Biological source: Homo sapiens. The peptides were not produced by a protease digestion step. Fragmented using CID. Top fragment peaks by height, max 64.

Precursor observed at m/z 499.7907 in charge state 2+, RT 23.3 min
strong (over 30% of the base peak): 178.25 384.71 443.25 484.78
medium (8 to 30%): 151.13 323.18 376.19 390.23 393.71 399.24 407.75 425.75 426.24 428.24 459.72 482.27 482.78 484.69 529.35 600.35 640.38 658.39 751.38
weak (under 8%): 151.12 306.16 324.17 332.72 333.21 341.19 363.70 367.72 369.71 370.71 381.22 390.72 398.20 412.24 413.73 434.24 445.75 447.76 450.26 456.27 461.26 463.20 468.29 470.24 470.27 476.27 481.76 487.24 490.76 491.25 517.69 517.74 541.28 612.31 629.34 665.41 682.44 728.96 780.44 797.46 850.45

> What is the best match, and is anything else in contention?
* SPREAARVL (confidence 99%)

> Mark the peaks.
323.18 is b3-H2O, 324.17 is b3-NH3, 341.19 is b3, 376.19 is b7-NH3^2+, 384.71 is b7^2+, 399.24 is y7-NH3^2+, 407.75 is y7^2+, 434.24 is b8^2+, 447.76 is y8-NH3^2+, 456.27 is y8^2+, 470.24 is b4, 529.35 is y5, 541.28 is b5, 612.31 is b6, 640.38 is y6-H2O, 658.39 is y6, 751.38 is b7-NH3, 797.46 is y7-NH3, 850.45 is b8-NH3

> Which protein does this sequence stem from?
Peroxisomal leader peptide-processing protease (TYSND1, Q2T9J0), residues 374 to 382.